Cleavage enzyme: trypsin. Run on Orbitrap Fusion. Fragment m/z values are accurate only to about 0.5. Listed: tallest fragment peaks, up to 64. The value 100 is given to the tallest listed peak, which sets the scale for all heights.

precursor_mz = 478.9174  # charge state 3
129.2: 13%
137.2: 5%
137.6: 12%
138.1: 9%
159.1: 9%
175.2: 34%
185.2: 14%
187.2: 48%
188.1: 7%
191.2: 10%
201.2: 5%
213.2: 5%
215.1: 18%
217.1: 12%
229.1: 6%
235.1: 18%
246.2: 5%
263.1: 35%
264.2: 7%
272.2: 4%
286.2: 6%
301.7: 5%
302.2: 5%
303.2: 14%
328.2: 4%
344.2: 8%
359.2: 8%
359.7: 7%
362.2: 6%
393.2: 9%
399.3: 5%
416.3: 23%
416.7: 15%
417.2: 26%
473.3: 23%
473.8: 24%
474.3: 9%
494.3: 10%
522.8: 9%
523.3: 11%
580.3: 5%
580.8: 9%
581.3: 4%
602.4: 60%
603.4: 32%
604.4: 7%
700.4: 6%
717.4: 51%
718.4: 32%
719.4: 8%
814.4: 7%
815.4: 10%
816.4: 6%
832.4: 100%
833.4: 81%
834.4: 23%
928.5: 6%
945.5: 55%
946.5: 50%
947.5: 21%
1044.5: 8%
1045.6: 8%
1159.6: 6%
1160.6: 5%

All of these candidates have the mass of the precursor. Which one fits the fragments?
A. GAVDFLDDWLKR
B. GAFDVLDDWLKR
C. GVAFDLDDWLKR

B. Compare the matched b and y ions: 16 for A, 19 for B and 15 for C.

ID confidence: 99%
Explained peaks: 129.2 b2, 159.1 Imm-W, 175.2 y1, 286.2 y2-NH3, 301.7 y4(2+), 302.2 b6(2+), 303.2 y2, 359.2 y5(2+), 399.3 y3-NH3, 416.3 y3, 416.7 y6(2+), 523.3 y8(2+), 580.8 y9(2+), 602.4 y4, 717.4 y5, 814.4 y6-H2O, 815.4 b8-H2O or y6-NH3, 832.4 y6, 928.5 y7-NH3, 945.5 y7, 1044.5 y8, 1159.6 y9, 1160.6 y9 13C